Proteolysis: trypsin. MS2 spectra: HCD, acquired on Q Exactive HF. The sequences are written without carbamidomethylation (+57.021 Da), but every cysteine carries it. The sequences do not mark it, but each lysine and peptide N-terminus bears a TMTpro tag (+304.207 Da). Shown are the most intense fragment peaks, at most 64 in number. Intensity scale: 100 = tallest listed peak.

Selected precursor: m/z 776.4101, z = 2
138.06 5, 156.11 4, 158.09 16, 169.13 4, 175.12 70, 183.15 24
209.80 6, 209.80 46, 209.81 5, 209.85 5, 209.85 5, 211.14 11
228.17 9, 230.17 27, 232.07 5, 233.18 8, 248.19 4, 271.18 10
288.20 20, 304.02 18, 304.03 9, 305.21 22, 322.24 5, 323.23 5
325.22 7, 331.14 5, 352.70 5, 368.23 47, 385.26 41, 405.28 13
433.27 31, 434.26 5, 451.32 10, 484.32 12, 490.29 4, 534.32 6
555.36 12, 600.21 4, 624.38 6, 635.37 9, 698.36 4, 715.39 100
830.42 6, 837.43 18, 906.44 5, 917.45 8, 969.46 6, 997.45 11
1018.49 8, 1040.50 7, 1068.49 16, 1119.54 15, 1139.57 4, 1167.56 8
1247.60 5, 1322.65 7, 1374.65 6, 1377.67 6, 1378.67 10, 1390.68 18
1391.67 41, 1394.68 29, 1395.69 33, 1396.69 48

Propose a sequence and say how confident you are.
1. QTTSDCAVPIR: 99%

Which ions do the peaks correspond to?
y1-NH3 (158.09) | y1 (175.12) | internal-PI-CO (183.15) | internal-PI (211.14) | internal-CA (232.07) | y2-NH3 (271.18) | y2 (288.20) | tag ion (305.21) | internal-CAV (331.14) | y3-NH3 (368.23) | y3 (385.26) | a1 (405.28) | b1 (433.27) | y4 (484.32) | b2 (534.32) | y5 (555.36) | b3 (635.37) | y6-NH3 (698.36) | y6 (715.39) | y7 (830.42) | b5 (837.43) | y8 (917.45) | a6 (969.46) | b6 (997.45) | y9 (1018.49) | a7 (1040.50) | b7 (1068.49) | y10 (1119.54) | a8 (1139.57) | b8 (1167.56)

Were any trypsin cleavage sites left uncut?
No missed sites.

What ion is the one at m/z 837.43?
The identity of the m/z 837.43 peak is b5: the first 5 residues (QTTSD), charge 1+.